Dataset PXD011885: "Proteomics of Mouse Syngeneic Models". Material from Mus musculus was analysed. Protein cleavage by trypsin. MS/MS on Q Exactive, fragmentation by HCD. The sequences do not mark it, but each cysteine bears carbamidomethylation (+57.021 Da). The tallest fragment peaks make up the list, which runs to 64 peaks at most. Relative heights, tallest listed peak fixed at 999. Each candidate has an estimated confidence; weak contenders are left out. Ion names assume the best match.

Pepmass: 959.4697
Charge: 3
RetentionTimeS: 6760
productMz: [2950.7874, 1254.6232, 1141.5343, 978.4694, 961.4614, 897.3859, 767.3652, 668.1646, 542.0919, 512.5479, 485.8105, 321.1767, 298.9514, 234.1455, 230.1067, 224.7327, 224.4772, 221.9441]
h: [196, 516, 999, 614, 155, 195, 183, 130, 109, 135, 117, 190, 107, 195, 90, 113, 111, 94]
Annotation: y2 +SK (234.1455); y3 +S (321.1767); y9 (978.4694); y10 +Y (1141.5343); y11 +I (1254.6232); b13-H2O(2+) (767.3652)
ID: KETISLQMEEFNTAIYSNDDLLSSK (confidence 60%)
Precursor neutral mass: 2875.387 Da